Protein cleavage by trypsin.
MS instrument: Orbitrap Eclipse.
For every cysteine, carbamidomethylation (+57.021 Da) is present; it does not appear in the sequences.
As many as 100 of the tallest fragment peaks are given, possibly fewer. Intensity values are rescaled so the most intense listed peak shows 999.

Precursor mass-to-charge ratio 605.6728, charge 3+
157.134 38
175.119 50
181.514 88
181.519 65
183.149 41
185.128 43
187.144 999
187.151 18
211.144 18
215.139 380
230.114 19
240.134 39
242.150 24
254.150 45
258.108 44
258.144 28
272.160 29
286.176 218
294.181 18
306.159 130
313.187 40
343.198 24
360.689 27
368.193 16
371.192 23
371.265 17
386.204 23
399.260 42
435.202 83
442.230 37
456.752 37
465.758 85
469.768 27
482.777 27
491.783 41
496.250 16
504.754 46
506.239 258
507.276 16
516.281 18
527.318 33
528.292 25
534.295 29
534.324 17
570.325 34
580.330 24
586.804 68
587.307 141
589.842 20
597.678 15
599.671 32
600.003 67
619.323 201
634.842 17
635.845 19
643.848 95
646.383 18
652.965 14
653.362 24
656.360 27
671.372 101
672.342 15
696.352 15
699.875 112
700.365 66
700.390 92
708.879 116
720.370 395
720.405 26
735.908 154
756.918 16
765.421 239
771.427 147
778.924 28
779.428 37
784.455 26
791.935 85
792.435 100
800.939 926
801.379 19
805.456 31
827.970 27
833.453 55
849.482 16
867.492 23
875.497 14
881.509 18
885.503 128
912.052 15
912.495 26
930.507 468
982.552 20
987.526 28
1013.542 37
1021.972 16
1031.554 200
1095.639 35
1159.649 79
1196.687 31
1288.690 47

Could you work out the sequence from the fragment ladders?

The uncharged mass of the precursor at m/z 605.6728 (3+) is 1813.997 Da.

y series, reading in from the C-terminus, initial value water plus a proton (19.018):
y1 175.119: +156.101 = R
y2 306.159: +131.040 = M
y3 435.202: +129.043 = E
y4 506.239: +71.037 = A
y5 619.323: +113.084 = L/I
y6 720.370: +101.047 = T
y7 833.453: +113.083 = L/I
y8 930.507: +97.054 = P
y9 1031.554: +101.047 = T
y10 1159.649: +128.095 = K
y11 1288.690: +129.041 = E
MH+ minus the last y ion: 526.31 = a gap, not read here

b-ion series, N-terminus onward, starting at 1.007 (a proton):
b2 215.139: +214.132 = possibly L/I + T (order not shown)
b3 286.176: +71.037 = A
b4 399.260: +113.084 = L/I
b5 527.318: +128.058 = Q
b6 656.360: +129.042 = E
b7 784.455: +128.095 = K
b8 885.503: +101.048 = T
b9 982.552: +97.049 = P
b10 1095.639: +113.087 = L/I
b11 1196.687: +101.048 = T

Putting the steps together: {214.132}ALQEKTPLTLAEMR. This is not a full sequence. L is written for L/I.

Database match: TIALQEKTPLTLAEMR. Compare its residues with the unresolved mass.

The gap of 214.132 is TI, calculated 214.132.
Peptide mass: 1813.997 Da (calculated).

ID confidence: firm
Annotated peaks:
  157.134 internal-IA-28
  175.119 y1
  183.149 internal-PL-28
  185.128 internal-IA
  187.144 a2
  211.144 internal-PL
  215.139 b2
  230.114 internal-QE-28
  240.134 internal-EK-18
  242.150 internal-LQ
  258.108 internal-QE
  258.144 internal-EK
  286.176 b3
  306.159 y2
  313.187 internal-ALQ
  360.689 y6^2
  368.193 internal-QEK-18
  371.192 internal-LQE
  371.265 a4
  386.204 internal-QEK
  399.260 b4
  435.202 y3
  442.230 internal-ALQE
  456.752 y8-18^2
  465.758 y8^2
  482.777 b9-18^2
  491.783 b9^2
  506.239 y4
  507.276 y9-18^2
  516.281 y9^2
  527.318 b5
  534.295 y14^3
  580.330 y10^2
  589.842 b11-18^2
  599.671 precursor-18^3
  600.003 precursor-18^3 M+1
  619.323 y5
  635.845 y11-18^2
  646.383 b12-18^2
  656.360 b6
  699.875 y12-18^2
  700.365 y12-17^2
  708.879 y12^2
  720.370 y6
  765.421 y13^2
  784.455 b7
  791.935 y14-18^2
  792.435 y14-18^2 M+1
  800.939 y14^2
  833.453 y7
  867.492 b8-18
  885.503 b8
  912.495 y8-18
  930.507 y8
  982.552 b9
  1013.542 y9-18
  1031.554 y9
  1095.639 b10
  1159.649 y10
  1196.687 b11
  1288.690 y11